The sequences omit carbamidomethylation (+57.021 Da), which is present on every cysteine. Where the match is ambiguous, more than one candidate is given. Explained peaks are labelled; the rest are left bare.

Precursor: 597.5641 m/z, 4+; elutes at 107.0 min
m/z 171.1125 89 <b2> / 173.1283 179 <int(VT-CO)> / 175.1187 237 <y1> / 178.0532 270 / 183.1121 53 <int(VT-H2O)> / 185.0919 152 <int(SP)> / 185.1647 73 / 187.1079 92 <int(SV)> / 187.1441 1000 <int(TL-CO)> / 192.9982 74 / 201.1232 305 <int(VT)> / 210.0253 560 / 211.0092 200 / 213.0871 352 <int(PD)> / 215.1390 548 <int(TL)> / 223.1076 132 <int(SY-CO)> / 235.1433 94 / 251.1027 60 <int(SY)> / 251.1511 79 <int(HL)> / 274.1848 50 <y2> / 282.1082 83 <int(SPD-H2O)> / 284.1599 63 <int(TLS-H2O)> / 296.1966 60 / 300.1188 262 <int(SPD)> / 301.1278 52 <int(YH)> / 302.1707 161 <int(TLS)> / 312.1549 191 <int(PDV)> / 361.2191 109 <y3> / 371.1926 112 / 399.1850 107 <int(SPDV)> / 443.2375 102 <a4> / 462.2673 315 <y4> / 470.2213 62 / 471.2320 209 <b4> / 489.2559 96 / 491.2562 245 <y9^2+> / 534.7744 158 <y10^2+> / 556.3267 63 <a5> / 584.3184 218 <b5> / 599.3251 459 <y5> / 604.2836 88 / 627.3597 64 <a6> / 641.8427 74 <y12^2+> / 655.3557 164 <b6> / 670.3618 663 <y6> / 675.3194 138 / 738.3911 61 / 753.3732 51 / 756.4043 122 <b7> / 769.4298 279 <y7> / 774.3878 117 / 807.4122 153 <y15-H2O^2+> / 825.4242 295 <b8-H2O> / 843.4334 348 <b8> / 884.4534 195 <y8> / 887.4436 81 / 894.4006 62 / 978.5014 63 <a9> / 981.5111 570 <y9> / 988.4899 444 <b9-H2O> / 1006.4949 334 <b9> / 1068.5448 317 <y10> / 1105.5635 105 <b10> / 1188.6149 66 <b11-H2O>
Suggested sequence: LGYHLATSYVTLSPDVAHTSVR
Estimated probability: 99%
Modifications: none; Bonds covered: 18 of 21; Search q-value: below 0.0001; Precursor neutral mass: 2386.227 Da

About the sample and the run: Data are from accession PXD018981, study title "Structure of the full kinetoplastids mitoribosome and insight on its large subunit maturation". Species listed for the study: Leishmania tarentolae and Trypanosoma cruzi cruzi. Proteolysis: trypsin. The peptide ions were fragmented by HCD; the mass spectrometer was Q Exactive.